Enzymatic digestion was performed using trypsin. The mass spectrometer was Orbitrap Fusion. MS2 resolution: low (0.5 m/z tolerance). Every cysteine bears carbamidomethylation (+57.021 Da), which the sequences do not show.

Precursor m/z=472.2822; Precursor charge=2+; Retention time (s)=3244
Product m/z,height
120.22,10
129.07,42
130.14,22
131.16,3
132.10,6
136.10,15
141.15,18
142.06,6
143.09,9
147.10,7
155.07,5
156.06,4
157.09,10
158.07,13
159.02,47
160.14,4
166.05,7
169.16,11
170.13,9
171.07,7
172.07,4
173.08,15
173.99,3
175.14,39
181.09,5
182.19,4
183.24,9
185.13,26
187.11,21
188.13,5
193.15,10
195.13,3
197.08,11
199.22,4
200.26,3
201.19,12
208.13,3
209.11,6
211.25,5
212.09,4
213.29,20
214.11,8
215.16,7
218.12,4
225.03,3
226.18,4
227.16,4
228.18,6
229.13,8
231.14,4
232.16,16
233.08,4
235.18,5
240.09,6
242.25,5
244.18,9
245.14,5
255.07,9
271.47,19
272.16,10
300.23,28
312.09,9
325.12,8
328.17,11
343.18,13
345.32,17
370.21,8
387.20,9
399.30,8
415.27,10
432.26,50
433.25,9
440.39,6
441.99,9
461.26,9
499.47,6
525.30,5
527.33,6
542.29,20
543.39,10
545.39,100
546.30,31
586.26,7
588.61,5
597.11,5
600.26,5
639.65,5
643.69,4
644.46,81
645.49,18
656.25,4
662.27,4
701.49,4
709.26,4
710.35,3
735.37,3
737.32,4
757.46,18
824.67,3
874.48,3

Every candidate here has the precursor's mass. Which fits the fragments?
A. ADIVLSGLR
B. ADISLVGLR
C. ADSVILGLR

Final answer: A, ADIVLSGLR. The b and y ion matches total 10 for A, 8 for B and 5 for C.

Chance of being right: 99%
Ions assigned:
y_1-H2O	157.09
a_2	159.02
b_2-H2O	169.16
y_1	175.14
b_2	187.11
a_3	272.16
b_3	300.23
y_3	345.32
b_4	399.30
y_4-NH3	415.27
y_4	432.26
y_4 isotope	433.25
y_5-H2O	527.33
y_5	545.39
y_5 isotope	546.30
y_6	644.46
y_6 isotope	645.49
y_7	757.46